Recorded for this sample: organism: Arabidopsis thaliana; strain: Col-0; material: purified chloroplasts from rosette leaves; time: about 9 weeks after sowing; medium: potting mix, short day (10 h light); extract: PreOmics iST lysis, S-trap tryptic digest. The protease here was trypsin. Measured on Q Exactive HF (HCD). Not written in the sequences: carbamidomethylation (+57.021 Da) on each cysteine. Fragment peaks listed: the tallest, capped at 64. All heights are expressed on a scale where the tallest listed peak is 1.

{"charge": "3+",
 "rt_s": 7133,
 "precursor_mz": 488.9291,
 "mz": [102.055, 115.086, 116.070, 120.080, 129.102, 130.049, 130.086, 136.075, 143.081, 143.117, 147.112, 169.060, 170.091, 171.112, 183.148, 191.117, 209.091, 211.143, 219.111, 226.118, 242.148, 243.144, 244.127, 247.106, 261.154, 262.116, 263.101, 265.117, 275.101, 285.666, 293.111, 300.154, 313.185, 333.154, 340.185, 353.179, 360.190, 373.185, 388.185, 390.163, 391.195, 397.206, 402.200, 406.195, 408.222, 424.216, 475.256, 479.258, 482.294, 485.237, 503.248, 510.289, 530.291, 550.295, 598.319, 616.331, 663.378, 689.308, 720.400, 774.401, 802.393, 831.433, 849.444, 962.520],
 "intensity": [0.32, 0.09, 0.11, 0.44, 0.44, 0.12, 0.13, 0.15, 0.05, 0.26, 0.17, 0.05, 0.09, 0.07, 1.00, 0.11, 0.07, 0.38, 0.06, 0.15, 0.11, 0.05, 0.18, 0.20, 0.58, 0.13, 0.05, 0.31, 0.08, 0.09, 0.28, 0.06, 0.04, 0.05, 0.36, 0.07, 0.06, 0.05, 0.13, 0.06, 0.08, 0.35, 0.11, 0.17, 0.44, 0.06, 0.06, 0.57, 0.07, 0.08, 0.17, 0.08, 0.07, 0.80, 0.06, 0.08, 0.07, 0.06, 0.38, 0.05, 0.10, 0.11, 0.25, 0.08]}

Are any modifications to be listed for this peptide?
No modifications to list.

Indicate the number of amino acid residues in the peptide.
Residue count: 13.

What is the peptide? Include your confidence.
{"EYLPIEGLAAFNK": 0.99}

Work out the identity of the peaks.
102.055,a1+
115.086,int(AA-CO)
120.080,immonium F
129.102,y1-H2O+
130.086,y1-NH3+
136.075,immonium Y
143.081,int(AA)
143.117,int(GL-CO)
147.112,y1+
171.112,int(GL)
183.148,int(LP-CO)
191.117,int(AF-CO)
211.143,int(LP)
219.111,int(AF)
242.148,int(GLA)
243.144,y2-H2O+
244.127,y2-NH3+
261.154,y2+
262.116,int(FN)
265.117,a2+
275.101,b2-H2O+
293.111,b2+
300.154,int(IEG)
313.185,int(GLAA)
333.154,int(AFN)
340.185,int(PIE)
388.185,b3-H2O+
391.195,y3-NH3+
397.206,int(PIEG)
406.195,b3+
408.222,y3+
475.256,a4+
479.258,y4+
485.237,b4-H2O+
503.248,b4+
510.289,int(PIEGL)
530.291,y10++
550.295,y5+
598.319,b5-H2O+
616.331,b5+
663.378,y6+
720.400,y7+
774.401,a7+
802.393,b7+
831.433,y8-H2O+
849.444,y8+
962.520,y9+

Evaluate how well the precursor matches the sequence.
Error in ppm: -0.4 (calculated m/z 488.9293).

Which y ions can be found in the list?
y1, y2, y3, y4, y5, y6, y7, y8, y9 and y10.

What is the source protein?
Aspartate aminotransferase, chloroplastic (ASP5, P46248, Arabidopsis thaliana), residues 115 to 127 (not unique: other genes encoding it, 3).

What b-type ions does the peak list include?
b2, b3, b4, b5 and b7.